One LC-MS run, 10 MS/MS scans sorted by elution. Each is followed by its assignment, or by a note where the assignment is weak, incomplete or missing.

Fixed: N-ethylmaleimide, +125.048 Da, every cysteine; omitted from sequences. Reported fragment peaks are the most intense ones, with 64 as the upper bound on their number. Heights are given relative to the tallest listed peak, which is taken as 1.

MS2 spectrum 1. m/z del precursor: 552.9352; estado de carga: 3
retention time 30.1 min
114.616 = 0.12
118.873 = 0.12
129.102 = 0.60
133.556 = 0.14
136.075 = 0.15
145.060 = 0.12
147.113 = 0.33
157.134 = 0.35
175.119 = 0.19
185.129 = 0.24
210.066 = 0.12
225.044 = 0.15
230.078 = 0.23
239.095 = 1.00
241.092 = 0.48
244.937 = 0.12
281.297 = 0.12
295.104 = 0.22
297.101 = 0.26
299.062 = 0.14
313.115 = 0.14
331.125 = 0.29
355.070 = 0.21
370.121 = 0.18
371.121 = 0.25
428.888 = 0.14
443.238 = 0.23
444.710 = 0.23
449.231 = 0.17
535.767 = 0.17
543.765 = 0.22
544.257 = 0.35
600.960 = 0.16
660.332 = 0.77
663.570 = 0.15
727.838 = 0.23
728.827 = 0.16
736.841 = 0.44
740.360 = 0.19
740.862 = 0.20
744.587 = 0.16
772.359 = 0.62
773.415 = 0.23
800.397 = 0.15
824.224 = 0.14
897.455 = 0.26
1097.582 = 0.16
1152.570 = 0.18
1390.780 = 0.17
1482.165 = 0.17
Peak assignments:
imm(Y)	136.075
a2	157.134
y1	175.119
b2	185.129
y4	443.238
y8^2	449.231
y12-H2O^2	727.838
y12^2	736.841
y13-CH4SO^2	740.360
y13-CH4SO^2 isotope	740.862
y13^2	772.359
y7	800.397
y8	897.455
Top candidate: LAQM[+15.9949]YHPDKNPNGR 0.90
Matched intensity: 28%

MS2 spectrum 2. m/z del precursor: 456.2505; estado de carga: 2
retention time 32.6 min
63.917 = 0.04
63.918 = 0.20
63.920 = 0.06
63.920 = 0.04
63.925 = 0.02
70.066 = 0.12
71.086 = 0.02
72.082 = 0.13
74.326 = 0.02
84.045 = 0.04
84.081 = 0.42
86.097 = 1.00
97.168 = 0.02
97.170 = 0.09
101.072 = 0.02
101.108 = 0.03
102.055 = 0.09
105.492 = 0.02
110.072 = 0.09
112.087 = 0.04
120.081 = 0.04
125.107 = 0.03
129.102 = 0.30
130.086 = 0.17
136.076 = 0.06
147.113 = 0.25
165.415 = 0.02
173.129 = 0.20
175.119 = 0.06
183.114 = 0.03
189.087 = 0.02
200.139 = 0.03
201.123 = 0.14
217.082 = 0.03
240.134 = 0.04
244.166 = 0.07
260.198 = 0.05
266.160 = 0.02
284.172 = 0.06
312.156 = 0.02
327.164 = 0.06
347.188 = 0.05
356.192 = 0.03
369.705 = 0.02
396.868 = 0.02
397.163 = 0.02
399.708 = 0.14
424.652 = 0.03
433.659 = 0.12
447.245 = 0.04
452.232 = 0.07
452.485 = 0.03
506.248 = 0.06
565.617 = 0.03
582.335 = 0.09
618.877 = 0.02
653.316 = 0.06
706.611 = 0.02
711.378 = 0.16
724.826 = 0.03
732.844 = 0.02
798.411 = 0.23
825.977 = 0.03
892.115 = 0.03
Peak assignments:
imm(E-H2O)	84.045
imm(K-NH3)	84.081
imm(L/I)	86.097
imm(K)	101.108
imm(E)	102.055
imm(H)	110.072
y1-H2O	129.102
y1-NH3	130.086
y1	147.113
a2	173.129
b2-H2O	183.114
internal-SE-CO	189.087
b2	201.123
internal-SE	217.082
y2-H2O	266.160
y2	284.172
b3-H2O	312.156
y6-H2O^2	347.188
y6^2	356.192
y7^2	399.708
precursor-H2O^2	447.245
y5	582.335
y6	711.378
y7	798.411
Top candidate: LSEANLHK 0.80

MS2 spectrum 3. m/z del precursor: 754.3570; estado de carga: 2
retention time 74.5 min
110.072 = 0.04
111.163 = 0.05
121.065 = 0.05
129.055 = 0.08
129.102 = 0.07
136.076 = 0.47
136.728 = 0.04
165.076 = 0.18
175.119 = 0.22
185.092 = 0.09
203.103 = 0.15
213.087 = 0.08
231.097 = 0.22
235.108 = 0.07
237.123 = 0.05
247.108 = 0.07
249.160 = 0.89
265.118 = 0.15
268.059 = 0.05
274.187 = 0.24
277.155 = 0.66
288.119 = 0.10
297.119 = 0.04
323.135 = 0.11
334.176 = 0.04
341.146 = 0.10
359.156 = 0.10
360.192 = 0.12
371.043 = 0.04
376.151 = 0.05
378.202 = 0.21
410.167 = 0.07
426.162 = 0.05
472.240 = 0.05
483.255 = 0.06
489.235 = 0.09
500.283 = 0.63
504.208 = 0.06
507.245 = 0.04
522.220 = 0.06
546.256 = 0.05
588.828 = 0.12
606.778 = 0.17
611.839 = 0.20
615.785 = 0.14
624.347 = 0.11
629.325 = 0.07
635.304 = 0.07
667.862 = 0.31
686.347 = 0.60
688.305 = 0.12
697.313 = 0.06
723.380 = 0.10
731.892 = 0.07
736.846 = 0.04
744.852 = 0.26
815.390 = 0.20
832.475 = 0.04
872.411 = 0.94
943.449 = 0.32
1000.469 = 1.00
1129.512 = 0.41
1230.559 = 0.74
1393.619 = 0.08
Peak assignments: none made
Top candidate: no peptide assigned

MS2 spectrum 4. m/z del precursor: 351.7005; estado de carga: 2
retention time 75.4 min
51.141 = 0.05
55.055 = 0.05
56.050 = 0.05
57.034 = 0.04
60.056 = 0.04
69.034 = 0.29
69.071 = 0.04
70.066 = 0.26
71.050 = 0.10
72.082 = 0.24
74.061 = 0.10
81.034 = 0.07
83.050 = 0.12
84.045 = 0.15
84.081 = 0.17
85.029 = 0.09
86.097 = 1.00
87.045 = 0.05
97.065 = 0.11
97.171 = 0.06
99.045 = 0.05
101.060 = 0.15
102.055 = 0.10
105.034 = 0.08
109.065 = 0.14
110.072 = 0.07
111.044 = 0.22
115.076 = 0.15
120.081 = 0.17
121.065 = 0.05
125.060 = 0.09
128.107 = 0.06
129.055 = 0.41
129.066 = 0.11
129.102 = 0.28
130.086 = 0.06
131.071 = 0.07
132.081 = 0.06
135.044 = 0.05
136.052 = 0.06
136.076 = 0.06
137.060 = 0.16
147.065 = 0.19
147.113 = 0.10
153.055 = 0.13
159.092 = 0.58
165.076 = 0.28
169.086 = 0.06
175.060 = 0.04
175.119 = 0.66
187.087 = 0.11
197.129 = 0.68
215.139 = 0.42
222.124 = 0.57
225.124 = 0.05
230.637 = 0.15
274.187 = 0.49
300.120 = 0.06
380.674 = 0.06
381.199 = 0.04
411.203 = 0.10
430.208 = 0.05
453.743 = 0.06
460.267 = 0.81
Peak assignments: none made
Top candidate: no confident match

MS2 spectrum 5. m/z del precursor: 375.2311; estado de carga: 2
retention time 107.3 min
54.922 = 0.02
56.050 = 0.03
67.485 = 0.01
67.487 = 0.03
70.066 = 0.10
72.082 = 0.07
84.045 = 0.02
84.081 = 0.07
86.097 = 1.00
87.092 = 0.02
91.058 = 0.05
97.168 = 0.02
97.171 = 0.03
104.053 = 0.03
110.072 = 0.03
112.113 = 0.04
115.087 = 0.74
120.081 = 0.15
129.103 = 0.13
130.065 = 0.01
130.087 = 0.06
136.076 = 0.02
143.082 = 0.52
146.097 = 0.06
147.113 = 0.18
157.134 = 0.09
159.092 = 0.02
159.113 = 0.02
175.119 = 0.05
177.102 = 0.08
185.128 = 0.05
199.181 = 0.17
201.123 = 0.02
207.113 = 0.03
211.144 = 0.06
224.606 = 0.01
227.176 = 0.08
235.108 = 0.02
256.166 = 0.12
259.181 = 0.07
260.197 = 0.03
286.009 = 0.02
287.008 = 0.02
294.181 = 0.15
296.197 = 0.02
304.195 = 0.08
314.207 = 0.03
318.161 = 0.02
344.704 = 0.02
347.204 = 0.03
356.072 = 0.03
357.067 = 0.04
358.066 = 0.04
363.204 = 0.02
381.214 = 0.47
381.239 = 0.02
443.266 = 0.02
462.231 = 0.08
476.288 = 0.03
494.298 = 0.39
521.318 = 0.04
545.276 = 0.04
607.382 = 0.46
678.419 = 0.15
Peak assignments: none made
Top candidate: unknown

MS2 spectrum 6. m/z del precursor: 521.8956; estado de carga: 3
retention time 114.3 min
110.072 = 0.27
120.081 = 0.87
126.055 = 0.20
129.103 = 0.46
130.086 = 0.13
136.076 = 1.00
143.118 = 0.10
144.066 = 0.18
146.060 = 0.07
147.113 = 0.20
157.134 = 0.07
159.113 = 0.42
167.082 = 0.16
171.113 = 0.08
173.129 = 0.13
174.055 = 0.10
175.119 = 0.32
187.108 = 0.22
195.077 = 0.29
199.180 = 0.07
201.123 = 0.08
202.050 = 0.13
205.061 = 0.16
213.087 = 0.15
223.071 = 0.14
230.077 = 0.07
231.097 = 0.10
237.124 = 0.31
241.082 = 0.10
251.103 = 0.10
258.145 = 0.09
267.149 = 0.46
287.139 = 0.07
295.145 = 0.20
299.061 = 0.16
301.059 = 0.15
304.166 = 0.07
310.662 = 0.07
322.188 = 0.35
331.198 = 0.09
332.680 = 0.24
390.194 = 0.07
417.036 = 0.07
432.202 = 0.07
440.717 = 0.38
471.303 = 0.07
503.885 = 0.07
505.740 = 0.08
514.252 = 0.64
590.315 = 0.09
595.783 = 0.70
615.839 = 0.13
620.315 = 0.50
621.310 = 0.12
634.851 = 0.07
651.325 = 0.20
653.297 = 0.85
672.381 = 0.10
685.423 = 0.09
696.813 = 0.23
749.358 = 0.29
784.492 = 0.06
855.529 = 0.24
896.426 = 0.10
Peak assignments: none made
Top candidate: unassigned

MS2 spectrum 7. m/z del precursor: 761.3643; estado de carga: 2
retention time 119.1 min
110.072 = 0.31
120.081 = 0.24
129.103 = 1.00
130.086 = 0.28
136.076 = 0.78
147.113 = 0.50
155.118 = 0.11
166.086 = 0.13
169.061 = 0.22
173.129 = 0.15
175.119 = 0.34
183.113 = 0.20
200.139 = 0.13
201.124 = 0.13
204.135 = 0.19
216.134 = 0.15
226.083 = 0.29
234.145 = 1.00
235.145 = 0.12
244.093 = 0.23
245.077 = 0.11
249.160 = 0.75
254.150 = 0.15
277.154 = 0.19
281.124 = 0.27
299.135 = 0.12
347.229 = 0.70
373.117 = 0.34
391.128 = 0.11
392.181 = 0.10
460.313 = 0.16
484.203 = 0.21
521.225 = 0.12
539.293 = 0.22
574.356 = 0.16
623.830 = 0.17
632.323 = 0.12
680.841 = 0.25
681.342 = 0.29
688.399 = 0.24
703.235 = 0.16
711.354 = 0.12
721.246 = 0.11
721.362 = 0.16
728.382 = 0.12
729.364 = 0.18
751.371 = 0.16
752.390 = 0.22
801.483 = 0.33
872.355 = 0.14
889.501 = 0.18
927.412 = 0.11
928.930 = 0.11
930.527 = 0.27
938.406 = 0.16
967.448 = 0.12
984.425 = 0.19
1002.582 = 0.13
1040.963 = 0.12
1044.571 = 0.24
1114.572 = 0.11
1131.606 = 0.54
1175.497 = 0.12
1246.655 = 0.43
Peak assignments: none made
Top candidate: no reliable match

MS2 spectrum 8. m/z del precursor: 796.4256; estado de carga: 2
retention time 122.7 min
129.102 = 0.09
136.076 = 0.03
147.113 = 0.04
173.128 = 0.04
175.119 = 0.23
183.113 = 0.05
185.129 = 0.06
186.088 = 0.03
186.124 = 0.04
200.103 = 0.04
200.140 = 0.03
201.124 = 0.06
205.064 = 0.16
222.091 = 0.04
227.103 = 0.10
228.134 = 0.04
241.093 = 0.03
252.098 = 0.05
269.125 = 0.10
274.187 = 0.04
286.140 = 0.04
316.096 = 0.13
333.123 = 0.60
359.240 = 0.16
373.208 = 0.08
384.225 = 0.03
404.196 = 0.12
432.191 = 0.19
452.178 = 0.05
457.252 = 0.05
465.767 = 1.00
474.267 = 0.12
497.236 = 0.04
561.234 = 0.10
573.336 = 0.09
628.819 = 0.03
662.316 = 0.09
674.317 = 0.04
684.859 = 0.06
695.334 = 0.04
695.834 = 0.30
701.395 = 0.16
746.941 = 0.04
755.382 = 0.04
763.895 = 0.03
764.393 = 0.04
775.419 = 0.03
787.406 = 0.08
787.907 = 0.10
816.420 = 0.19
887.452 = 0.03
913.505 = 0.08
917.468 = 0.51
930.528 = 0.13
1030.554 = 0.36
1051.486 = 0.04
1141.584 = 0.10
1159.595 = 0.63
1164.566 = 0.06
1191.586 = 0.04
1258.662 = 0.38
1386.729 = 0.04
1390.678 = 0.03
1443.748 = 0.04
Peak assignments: none made
Top candidate: no reliable match

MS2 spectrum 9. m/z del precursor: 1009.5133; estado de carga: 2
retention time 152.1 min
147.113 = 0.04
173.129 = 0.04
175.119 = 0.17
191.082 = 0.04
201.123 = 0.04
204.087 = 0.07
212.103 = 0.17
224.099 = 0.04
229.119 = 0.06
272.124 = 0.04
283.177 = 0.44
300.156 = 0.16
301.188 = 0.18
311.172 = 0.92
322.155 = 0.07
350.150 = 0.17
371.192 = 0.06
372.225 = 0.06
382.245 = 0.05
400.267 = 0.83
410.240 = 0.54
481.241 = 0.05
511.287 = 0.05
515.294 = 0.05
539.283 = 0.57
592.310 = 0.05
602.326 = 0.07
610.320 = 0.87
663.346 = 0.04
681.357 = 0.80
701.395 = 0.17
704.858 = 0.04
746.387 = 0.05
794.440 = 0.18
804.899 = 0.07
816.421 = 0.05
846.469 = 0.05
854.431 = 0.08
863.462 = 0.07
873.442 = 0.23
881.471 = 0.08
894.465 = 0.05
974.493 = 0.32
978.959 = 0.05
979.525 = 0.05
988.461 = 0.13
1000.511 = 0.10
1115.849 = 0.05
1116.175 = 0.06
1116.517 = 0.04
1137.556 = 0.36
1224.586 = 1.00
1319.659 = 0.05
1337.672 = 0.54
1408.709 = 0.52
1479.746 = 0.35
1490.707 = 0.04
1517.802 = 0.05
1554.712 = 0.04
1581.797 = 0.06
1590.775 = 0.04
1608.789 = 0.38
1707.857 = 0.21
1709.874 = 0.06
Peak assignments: none made
Top candidate: not identified

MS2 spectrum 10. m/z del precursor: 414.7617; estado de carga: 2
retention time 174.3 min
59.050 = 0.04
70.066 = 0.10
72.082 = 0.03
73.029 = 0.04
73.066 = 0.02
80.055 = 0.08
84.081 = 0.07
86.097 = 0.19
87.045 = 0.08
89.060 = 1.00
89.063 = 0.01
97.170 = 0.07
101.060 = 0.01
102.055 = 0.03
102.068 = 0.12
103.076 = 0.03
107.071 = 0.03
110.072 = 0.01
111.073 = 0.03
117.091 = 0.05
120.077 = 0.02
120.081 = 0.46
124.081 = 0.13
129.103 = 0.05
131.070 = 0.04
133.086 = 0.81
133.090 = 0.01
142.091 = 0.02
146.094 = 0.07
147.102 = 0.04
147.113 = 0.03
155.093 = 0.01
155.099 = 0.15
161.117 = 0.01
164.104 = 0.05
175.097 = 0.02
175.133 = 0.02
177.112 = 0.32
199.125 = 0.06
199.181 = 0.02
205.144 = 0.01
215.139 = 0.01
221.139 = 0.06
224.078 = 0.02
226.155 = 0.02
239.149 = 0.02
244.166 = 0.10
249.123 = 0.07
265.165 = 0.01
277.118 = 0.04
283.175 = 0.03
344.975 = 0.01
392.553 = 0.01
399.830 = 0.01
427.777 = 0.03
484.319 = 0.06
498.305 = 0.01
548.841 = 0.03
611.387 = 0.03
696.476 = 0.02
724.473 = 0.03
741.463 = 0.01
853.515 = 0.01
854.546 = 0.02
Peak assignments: none made
Top candidate: no confident match

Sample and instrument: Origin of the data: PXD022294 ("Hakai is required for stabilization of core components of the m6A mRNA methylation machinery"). The sample was taken from Drosophila melanogaster. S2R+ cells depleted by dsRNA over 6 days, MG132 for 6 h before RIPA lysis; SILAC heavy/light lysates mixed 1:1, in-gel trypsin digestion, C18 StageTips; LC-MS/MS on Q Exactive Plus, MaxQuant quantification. Recorded for this sample: strain: S2R+; material: cells; genotype: control knockdown (lacZ dsRNA). Peptides were generated by digestion with trypsin. The fragmentation method was HCD, and the measurements were made on Q Exactive Plus.